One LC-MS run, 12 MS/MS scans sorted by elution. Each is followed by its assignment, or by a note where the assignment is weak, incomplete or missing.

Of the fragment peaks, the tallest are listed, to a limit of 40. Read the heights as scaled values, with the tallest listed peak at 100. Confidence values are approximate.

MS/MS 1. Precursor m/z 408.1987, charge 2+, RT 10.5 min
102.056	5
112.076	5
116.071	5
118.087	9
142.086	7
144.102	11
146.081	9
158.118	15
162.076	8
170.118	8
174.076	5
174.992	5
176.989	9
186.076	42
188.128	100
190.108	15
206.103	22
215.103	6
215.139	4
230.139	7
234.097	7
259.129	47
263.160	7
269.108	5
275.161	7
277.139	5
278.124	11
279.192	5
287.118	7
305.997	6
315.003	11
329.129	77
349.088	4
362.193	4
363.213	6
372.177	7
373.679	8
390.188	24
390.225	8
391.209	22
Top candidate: unassigned

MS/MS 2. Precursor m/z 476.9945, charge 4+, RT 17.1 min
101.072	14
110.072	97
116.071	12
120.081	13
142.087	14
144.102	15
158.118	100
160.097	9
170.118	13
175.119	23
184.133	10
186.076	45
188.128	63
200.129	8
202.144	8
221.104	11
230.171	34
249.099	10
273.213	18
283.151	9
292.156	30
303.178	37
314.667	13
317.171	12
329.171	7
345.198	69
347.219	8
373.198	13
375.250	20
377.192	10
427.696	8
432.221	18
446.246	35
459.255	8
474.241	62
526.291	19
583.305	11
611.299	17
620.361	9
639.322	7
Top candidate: [TMT6plex]-DEHQDFK[TMT6plex]DEQR - 99%
Error: +3.1 ppm
Intensity explained: 51%
Backbone bonds with an ion: 7 of 10
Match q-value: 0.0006
Annotation: 101.07 -> immonium Q, 110.07 -> immonium H, 120.08 -> immonium F, 175.12 -> y1, 230.17 -> whole tag, 303.18 -> y2, 345.20 -> b1, 427.70 -> b5^2, 432.22 -> y3, 446.25 -> a2, 474.24 -> b2, 526.29 -> y6^2, 583.31 -> a3, 611.30 -> b3, 620.36 -> DFK[TMT6plex] internal, 639.32 -> y8-NH3^2

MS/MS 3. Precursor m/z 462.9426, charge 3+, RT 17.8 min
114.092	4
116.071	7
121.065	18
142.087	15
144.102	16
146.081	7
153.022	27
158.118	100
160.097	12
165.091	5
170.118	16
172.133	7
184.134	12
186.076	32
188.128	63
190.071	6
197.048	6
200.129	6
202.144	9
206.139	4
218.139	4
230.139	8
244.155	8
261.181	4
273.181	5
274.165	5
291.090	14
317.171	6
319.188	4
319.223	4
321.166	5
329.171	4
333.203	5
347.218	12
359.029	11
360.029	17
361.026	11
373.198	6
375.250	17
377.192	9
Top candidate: no peptide assigned

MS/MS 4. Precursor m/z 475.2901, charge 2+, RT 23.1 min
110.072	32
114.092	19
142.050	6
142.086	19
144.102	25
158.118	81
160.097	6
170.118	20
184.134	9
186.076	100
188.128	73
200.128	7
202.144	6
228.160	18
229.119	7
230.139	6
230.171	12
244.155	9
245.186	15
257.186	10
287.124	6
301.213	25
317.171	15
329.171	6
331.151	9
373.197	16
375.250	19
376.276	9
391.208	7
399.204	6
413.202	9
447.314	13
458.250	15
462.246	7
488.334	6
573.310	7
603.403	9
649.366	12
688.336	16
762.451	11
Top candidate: not identified

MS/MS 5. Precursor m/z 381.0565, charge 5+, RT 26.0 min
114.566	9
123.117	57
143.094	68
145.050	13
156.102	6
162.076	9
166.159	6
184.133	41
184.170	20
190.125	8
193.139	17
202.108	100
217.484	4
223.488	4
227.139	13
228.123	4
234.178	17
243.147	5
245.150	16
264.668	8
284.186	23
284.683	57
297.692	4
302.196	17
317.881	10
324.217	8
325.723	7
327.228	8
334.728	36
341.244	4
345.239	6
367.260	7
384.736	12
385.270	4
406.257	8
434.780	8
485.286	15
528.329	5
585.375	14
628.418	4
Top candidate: no peptide assigned

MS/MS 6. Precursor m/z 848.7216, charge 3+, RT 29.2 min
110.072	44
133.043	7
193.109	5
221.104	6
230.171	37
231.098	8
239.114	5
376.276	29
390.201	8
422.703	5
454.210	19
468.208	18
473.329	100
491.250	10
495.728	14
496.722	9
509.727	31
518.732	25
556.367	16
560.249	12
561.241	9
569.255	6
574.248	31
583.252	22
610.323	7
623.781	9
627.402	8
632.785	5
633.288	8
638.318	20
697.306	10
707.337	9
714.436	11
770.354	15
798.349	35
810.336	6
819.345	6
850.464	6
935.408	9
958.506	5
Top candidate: [TMT6plex]-C[Carbamidomethyl]TFC[Carbamidomethyl]HTEVEEDESAM[Oxidation]PK[TMT6plex] - 99%
Error: +1.8 ppm
Intensity explained: 84%
Backbone bonds with an ion: 12 of 16
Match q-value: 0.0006
Annotation: 110.07 -> immonium H, 133.04 -> immonium C(cam), 221.10 -> HT-H2O internal, 230.17 -> whole tag, 231.10 -> TE internal, 239.11 -> HT internal, 376.28 -> y1, 390.20 -> b1, 468.21 -> b5^2, 473.33 -> y2, 491.25 -> b2, 509.73 -> b6-H2O^2, 518.73 -> b6^2, 556.37 -> y3-CH4SO, 574.25 -> b7-H2O^2, 583.25 -> b7^2, 610.32 -> a3, 623.78 -> b8-H2O^2, 627.40 -> y4-CH4SO, 632.79 -> b8^2, 638.32 -> b3, 697.31 -> b9^2, 714.44 -> y5-CH4SO, 770.35 -> a4, 798.35 -> b4, 810.34 -> b11-H2O^2, 819.35 -> b11^2, 935.41 -> b5, 958.51 -> y7-CH4SO

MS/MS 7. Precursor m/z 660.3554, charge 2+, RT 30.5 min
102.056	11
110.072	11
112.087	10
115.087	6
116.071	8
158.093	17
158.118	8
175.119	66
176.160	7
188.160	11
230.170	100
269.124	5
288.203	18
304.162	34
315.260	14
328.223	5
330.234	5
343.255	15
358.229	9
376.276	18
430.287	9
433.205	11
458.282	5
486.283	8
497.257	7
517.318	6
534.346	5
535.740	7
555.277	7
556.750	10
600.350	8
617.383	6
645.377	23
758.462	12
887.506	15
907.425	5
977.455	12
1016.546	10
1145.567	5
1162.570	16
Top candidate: [TMT6plex]-LSSQLEEER - 99%
Error: +2.3 ppm
Intensity explained: 66%
Backbone bonds with an ion: 8 of 8
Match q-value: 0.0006
Annotation: 102.06 -> immonium E, 112.09 -> immonium R-NH3, 158.09 -> y1-NH3, 175.12 -> y1, 230.17 -> whole tag, 304.16 -> y2, 315.26 -> a1, 343.26 -> b1, 430.29 -> b2, 433.21 -> y3, 517.32 -> b3, 617.38 -> a4, 645.38 -> b4, 758.46 -> b5, 887.51 -> b6, 977.46 -> y8, 1016.55 -> b7

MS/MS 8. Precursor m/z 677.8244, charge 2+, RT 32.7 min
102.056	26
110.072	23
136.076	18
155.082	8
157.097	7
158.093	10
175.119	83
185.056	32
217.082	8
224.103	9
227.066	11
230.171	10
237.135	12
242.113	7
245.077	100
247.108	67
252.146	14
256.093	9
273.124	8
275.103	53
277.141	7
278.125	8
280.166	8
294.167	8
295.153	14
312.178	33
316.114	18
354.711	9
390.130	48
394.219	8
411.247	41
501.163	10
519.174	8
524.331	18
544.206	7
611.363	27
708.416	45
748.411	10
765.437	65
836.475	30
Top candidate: unknown

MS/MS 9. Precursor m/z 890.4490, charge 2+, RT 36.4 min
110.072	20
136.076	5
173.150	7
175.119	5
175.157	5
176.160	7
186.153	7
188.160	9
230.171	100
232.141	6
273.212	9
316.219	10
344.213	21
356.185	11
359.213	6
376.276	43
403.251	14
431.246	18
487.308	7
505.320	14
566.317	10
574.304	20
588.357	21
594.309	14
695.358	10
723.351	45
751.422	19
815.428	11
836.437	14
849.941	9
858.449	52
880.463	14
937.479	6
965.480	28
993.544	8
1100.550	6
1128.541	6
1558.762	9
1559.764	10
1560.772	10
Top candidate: [TMT6plex]-NSYEIEYM[Oxidation]EK[TMT6plex] - 99%
Error: +1.8 ppm
Intensity explained: 75%
Backbone bonds with an ion: 9 of 9
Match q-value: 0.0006
Annotation: 136.08 -> immonium Y, 230.17 -> whole tag, 316.22 -> a1, 344.21 -> b1, 376.28 -> y1, 403.25 -> a2, 431.25 -> b2, 487.31 -> y2-H2O, 505.32 -> y2, 566.32 -> a3, 588.36 -> y3-CH4SO, 594.31 -> b3, 695.36 -> a4, 723.35 -> b4, 751.42 -> y4-CH4SO, 836.44 -> b5, 858.45 -> precursor-CH4SO^2, 880.46 -> y5-CH4SO, 937.48 -> a6, 965.48 -> b6, 993.54 -> y6-CH4SO, 1100.55 -> a7, 1128.54 -> b7

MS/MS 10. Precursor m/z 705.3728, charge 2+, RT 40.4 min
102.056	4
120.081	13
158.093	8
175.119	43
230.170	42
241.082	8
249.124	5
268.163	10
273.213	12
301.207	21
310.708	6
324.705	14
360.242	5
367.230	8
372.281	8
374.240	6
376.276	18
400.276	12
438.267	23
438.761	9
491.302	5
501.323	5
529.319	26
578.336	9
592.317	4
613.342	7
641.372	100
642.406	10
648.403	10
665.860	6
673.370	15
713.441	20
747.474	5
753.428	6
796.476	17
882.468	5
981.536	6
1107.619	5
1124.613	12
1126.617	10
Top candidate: [TMT6plex]-AVELAM[Oxidation]IM[Oxidation]DR - 75%; something unlisted - 25%
Annotation: 102.06 -> immonium E, 158.09 -> y1-NH3, 175.12 -> y1, 230.17 -> whole tag, 273.21 -> a1, 301.21 -> b1, 372.28 -> a2, 400.28 -> b2, 501.32 -> a3, 529.32 -> b3, 642.41 -> b4, 673.37 -> precursor-CH4SO^2, 713.44 -> b5, 796.48 -> b6-CH4SO

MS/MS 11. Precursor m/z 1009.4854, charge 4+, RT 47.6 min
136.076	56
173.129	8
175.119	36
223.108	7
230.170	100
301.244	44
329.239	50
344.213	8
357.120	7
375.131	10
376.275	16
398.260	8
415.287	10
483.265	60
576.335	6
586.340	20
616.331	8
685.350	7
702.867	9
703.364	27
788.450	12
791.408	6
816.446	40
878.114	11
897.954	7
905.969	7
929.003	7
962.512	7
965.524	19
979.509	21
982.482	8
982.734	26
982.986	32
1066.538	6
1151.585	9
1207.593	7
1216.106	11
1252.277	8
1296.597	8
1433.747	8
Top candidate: none found

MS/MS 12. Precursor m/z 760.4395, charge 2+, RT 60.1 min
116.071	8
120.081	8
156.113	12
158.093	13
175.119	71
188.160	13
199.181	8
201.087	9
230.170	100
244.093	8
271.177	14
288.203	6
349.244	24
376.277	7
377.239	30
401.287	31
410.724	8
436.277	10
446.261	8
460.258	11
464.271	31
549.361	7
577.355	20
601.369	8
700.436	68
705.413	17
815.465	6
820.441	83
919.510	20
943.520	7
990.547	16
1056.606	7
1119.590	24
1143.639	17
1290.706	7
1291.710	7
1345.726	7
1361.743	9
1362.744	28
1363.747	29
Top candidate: [TMT6plex]-FSLQDVAELLR - 99%
Error: +2.3 ppm
Intensity explained: 81%
Backbone bonds with an ion: 10 of 10
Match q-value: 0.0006
Annotation: 120.08 -> immonium F, 158.09 -> y1-NH3, 175.12 -> y1, 201.09 -> AE internal, 230.17 -> whole tag, 244.09 -> QD internal, 271.18 -> y2-NH3, 288.20 -> y2, 349.24 -> a1, 377.24 -> b1, 401.29 -> y3, 436.28 -> a2, 446.26 -> b2-H2O, 464.27 -> b2, 549.36 -> a3, 577.36 -> b3, 601.37 -> y5, 700.44 -> y6, 705.41 -> b4, 815.47 -> y7, 820.44 -> b5, 919.51 -> b6, 943.52 -> y8, 990.55 -> b7, 1056.61 -> y9, 1119.59 -> b8, 1143.64 -> y10

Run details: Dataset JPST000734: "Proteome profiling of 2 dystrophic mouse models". Sampled organism(s): Mus musculus. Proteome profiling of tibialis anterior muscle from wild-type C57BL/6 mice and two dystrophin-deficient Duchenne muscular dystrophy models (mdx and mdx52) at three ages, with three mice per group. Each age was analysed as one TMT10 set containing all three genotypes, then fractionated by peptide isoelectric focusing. Muscle cryosections lysed in SDS, filter-aided digestion with trypsin, TMT10plex labelling, IPG-IEF pH 3.7-4.9 peptide fractionation; nanoLC C18 with DMSO/formic acid gradient, Q Exactive data-dependent top-5 HCD. Sample conditions: strain: C57BL/6 background; material: tibialis anterior muscle; health: mixed: healthy and Duchenne muscular dystrophy models; multiplexed genotypes: wild type, mdx, mdx52 (3 mice each); fraction: IEF fraction 37. Digested with trypsin. Setup: Q Exactive, HCD.